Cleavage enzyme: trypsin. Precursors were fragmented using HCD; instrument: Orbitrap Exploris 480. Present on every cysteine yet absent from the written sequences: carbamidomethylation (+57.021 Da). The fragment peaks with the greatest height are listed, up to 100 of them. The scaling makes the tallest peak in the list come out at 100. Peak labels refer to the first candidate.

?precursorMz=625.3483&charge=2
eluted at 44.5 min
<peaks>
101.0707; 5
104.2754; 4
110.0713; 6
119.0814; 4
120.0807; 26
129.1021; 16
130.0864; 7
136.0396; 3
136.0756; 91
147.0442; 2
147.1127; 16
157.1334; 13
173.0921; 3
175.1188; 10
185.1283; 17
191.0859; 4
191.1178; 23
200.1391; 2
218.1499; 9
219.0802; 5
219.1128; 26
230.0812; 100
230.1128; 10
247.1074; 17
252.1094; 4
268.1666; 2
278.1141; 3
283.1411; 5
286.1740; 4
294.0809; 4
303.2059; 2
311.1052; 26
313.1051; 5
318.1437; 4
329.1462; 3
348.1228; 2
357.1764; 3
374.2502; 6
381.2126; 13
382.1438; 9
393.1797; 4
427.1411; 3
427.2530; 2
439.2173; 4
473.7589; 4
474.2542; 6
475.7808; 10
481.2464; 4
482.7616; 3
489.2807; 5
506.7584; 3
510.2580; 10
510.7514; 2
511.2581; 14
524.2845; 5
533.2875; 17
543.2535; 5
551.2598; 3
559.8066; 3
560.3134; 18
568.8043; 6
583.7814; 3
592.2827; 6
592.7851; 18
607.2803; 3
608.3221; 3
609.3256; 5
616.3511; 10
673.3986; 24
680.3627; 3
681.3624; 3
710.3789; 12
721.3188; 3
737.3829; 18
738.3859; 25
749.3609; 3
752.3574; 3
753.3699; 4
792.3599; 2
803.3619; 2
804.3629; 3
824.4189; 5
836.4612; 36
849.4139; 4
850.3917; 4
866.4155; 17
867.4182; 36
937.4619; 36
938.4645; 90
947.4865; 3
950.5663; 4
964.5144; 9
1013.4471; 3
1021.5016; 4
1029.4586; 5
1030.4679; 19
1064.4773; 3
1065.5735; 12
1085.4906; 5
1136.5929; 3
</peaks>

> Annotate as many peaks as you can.
| m/z | ion |
|---|---|
| 175.1188 | y1 +R |
| 374.2502 | y3 +AK |
| 489.2807 | y4 +D |
| 560.3134 | y5 +A |
| 673.3986 | y6 +L |
| 836.4612 | y7 +Y |
| 964.5144 | y8 +Q |
| 482.7616 | y8++ |
| 1065.5735 | y9 +T |
| 533.2875 | y9++ |
| 1136.5929 | y10 +A |
| 568.8043 | y10++ |
| 185.1283 | b2 +LA |
| 286.1740 | b3 +T |
| 947.4865 | b9 |
| 473.7589 | y8-H2O++ |
| 474.2542 | y8-NH3++ |
| 524.2845 | y9-H2O++ |
| 559.8066 | y10-H2O++ |
| 268.1666 | b3-H2O |
| 157.1334 | a2 |
| 616.3511 | parent-H2O++ |
| 101.0707 | immonium Q |
| 136.0756 | immonium Y |

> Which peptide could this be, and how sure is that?
LATQYLADAKR (prob. 99%)
Looks chimeric with: YM[Oxidation]AEGAVEYAK [z=2] - y1 147.1127, y2 218.1499, b2 311.1052, y3 381.2126, b3 382.1438, y4 510.2580, y5 609.3256, y6 680.3627, y7 737.3829, y9 937.4619